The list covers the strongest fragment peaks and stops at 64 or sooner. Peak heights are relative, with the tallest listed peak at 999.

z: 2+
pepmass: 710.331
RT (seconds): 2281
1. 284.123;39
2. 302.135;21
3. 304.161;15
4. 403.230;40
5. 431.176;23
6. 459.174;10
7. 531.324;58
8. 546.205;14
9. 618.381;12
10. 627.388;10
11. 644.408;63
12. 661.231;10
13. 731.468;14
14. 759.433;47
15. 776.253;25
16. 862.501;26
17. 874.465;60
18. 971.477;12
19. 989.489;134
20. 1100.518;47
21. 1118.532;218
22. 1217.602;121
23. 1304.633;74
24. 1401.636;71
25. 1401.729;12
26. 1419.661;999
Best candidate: DSVEDDDLKVER 0.99
Modified residues: none | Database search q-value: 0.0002 | Species: Caulobacter vibrioides | Observed mass: 1418.647 Da | Residues whose order the peaks leave open: E11-R12
Matched peaks: 284.123 is b3-H2O; 302.135 is b3; 304.161 is y2; 403.230 is y3; 431.176 is b4; 459.174 is int(VEDD); 531.324 is y4; 546.205 is b5; 627.388 is y5-NH3; 644.408 is y5; 661.231 is b6; 759.433 is y6; 776.253 is b7; 874.465 is y7; 971.477 is y8-H2O; 989.489 is y8; 1100.518 is y9-H2O; 1118.532 is y9; 1217.602 is y10; 1304.633 is y11; 1419.661 is precursor

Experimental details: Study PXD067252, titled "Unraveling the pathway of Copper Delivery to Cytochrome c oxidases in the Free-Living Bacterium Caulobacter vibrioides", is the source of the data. Species of origin: Caulobacter vibrioides NA1000. Sample conditions: strain: NA1000; material: whole cells. The proteins had been digested by trypsin. MS/MS acquired on timsTOF Pro.